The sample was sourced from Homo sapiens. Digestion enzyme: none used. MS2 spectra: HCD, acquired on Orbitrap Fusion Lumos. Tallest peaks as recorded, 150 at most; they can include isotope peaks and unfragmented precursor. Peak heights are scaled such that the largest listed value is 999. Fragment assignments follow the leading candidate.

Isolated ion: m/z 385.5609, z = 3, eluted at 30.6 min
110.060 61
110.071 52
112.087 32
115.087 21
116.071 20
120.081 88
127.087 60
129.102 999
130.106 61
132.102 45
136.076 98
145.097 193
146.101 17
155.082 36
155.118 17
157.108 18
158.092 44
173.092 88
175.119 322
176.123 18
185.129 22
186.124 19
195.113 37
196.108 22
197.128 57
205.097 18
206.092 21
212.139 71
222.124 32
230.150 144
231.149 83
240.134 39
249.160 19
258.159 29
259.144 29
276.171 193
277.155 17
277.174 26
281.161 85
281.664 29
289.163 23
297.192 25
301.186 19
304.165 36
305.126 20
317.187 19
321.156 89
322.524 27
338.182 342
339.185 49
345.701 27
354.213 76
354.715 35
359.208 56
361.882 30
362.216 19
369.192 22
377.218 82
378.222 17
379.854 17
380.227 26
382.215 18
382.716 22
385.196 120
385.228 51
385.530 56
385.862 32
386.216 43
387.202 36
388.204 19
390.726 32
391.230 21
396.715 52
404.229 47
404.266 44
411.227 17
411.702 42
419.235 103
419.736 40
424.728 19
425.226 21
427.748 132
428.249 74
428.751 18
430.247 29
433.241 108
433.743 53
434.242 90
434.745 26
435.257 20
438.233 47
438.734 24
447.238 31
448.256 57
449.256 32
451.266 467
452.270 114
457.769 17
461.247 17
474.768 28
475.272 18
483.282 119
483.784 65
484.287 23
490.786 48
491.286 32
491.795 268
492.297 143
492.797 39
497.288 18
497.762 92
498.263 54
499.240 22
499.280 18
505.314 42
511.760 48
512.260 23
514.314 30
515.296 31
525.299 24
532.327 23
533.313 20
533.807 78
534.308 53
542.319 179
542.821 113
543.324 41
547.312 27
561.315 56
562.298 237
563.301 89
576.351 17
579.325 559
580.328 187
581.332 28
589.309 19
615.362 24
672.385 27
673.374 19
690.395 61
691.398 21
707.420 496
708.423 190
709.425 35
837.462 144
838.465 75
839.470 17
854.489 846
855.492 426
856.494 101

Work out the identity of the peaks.
175.119  y1
338.182  y2
451.266  y3
579.325  y4
707.420  y5
354.213  y5 2+
854.489  y6
427.748  y6 2+
491.795  y7 2+
542.319  y8 2+
361.882  y8 3+
173.092  b2
301.186  b3
448.256  b4
576.351  b5
490.786  b8 2+
157.108  y1-H2O
158.092  y1-NH3
321.156  y2-NH3
561.315  y4-H2O
562.298  y4-NH3
690.395  y5-NH3
345.701  y5-NH3 2+
837.462  y6-NH3
419.235  y6-NH3 2+
483.282  y7-NH3 2+
533.313  y8-H2O 2+
533.807  y8-NH3 2+
155.082  b2-H2O
430.247  b4-H2O
145.097  a2
212.139  TK-H2O internal
230.150  TK internal
249.160  LY-CO internal
276.171  KF internal
277.155  LY internal
359.208  TKF-H2O internal
377.218  TKF internal
404.229  FKQ internal
404.266  KFK internal
505.314  TKFK internal
532.327  KFKQ internal
112.087  imm R-NH3
120.081  imm F
136.076  imm Y
146.101  a2 M+1
176.123  y1 M+1
277.174  KF internal M+1
339.185  y2 M+1
354.715  y5 2+ M+1
362.216  y8 3+ M+1
378.222  TKF internal M+1
419.736  y6-NH3 2+ M+1
428.249  y6 2+ M+1
428.751  y6 2+ M+2
449.256  b4 M+1
452.270  y3 M+1
483.784  y7-NH3 2+ M+1
484.287  y7-NH3 2+ M+2
491.286  b8 2+ M+1
492.297  y7 2+ M+1
492.797  y7 2+ M+2
534.308  y8-NH3 2+ M+1
542.821  y8 2+ M+1
543.324  y8 2+ M+2
563.301  y4-NH3 M+1
580.328  y4 M+1
581.332  y4 M+2
691.398  y5-NH3 M+1
708.423  y5 M+1
709.425  y5 M+2
838.465  y6-NH3 M+1
839.470  y6-NH3 M+2
855.492  y6 M+1
856.494  y6 M+2

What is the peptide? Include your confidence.
ATKFKQLYR
Confidence: confident
Also possible: none